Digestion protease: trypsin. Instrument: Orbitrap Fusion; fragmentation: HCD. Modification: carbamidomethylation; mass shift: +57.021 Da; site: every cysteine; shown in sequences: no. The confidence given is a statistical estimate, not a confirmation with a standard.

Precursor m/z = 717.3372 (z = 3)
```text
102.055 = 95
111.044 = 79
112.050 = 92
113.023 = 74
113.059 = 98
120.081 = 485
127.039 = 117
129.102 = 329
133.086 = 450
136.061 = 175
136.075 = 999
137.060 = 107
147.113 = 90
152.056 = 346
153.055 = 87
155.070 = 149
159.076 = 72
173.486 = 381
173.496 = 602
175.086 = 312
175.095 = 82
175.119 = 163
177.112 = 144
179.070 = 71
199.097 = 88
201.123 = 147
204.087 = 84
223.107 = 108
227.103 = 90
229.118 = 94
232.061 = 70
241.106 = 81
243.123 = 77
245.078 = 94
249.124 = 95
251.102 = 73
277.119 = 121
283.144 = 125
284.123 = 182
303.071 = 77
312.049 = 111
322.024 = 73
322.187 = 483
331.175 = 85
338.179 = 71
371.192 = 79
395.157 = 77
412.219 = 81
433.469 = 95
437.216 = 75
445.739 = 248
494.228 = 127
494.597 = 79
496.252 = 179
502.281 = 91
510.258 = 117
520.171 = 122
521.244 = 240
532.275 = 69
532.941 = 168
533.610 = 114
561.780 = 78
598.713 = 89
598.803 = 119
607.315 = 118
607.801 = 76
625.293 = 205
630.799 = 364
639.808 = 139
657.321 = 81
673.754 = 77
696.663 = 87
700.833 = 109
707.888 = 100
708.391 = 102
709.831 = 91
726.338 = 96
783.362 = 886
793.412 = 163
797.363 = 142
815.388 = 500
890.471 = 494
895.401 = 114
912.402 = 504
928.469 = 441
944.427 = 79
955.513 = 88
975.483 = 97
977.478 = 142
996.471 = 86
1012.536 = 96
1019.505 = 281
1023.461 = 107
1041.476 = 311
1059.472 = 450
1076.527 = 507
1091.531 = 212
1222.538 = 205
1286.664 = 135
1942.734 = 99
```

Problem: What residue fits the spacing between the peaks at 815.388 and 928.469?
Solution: The match is leucine or isoleucine (L/I): gap 113.081, residue mass 113.084.

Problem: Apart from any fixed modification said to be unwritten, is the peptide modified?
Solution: None to report.

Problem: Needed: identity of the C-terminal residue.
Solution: R, arginine.

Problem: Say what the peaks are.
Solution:
mz,ion
102.055,immonium E
120.081,immonium F
136.075,immonium Y
175.119,y1
201.123,b2
338.179,y2
496.252,y4
625.293,y5
726.338,y6
783.362,y7
815.388,b9
912.402,y8
928.469,b10
1059.472,y9
1091.531,b11
1222.538,y10

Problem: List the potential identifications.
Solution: LSAKGDDGALYFEGTEGTYR (fairly high, 90%)

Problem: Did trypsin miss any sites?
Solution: Missed sites: 1, after K4.

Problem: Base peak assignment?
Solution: The peak at m/z 136.075 is the ion immonium Y, which here means the immonium ion of tyrosine.

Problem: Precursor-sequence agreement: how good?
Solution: The calculated m/z equals 717.3394; accordingly, the error equals -3.1 ppm.

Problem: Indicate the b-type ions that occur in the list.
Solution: b2, b9, b10 and b11.